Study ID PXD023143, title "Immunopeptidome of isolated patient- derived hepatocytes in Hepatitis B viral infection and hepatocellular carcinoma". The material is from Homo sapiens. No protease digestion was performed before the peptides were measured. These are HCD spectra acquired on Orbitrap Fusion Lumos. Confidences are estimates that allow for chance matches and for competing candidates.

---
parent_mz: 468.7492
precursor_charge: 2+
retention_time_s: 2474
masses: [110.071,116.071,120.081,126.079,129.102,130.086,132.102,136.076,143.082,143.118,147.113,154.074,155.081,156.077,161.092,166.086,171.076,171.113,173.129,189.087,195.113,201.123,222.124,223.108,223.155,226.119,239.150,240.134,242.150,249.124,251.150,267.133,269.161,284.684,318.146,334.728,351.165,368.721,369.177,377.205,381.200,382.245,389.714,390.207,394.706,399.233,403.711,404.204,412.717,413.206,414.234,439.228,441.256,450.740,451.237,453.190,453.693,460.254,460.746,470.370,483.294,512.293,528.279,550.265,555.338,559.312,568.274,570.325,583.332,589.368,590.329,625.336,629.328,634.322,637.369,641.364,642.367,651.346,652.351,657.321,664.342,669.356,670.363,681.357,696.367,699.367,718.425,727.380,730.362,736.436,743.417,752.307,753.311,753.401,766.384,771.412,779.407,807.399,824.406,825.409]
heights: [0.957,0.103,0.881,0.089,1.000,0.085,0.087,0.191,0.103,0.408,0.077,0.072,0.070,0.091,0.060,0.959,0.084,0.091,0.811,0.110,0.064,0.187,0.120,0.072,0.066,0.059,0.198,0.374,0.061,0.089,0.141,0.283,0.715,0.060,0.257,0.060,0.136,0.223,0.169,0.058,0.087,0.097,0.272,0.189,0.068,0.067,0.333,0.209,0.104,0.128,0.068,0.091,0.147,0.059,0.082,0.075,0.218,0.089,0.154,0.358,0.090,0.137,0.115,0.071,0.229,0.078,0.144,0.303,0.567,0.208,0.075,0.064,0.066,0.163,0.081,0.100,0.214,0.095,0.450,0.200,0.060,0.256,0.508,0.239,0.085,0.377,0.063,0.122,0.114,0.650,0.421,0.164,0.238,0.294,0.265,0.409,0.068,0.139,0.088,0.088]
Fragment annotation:
120.08 immonium F
143.12 a2
166.09 y1
171.11 b2
249.12 y2-H2O
267.13 y2
377.21 b8-H2O 2+
441.26 b4
512.29 b5
555.34 a6
583.33 b6
642.37 a7
670.36 b7
743.42 a8
753.40 b8-H2O
766.38 y7
771.41 b8
Candidate: GLNRAASTF [very strong, 99%]
PTMs: none
Formula: C40H65N13O13
Backbone bonds with an ion: 6 of 8
Organism: Homo sapiens
Precursor neutral mass: 935.484 Da
Stretches of unproven order: G1-L2, N3-R4